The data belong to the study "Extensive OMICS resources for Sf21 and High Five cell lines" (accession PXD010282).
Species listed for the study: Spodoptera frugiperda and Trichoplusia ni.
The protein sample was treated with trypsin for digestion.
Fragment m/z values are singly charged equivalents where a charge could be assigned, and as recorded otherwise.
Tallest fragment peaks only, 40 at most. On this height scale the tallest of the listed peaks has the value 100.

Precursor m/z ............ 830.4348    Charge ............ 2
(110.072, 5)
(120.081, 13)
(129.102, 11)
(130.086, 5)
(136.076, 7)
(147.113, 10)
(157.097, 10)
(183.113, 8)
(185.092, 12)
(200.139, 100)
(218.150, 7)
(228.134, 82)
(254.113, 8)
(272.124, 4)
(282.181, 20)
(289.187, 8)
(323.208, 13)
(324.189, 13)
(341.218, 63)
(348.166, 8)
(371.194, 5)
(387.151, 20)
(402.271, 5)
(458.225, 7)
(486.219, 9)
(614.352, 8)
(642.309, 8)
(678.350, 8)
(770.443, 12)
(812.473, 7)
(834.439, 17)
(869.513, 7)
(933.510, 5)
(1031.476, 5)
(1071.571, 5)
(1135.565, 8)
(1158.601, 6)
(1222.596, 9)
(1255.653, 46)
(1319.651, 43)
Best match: NLLPSSDVGVM(ox)ELAAK (confidence 0.99)
Mods: oxidation on M11 | Monoisotopic mass: 1658.8549 Da | Mass error: +0.1 ppm | Share of listed intensity explained: 87% | Bonds covered: 11 of 15 | Order not fixed by the main ion series: N1-L2, S6-D7, G9-V10, M11-E12
Fragment assignments: y(1)+ = 147.113 | y(2)+ = 218.150 | y(3)+ = 289.187 | y(4)+ = 402.271 | y(6)+ = 678.350 | y(8)+ = 834.439 | y(9)+ = 933.510 | y(11)+ = 1135.565 | y(12)+ = 1222.596 | y(13)+ = 1319.651 | b(2)+ = 228.134 | b(3)+ = 341.218 | y(1)-H2O+ = 129.102 | y(1)-NH3+ = 130.086 | y(6)-CH4SO+ = 614.352 | y(8)-CH4SO+ = 770.443 | y(9)-CH4SO+ = 869.513 | y(11)-CH4SO+ = 1071.571 | y(12)-CH4SO+ = 1158.601 | y(13)-CH4SO+ = 1255.653 | b(3)-H2O+ = 323.208 | b(3)-NH3+ = 324.189 | a(2)+ = 200.139 | internal VG = 157.097 | internal PS = 185.092 | internal PSS-H2O = 254.113 | internal PSS = 272.124 | internal DVGV = 371.194 | internal PSSD = 387.151 | internal PSSDV = 486.219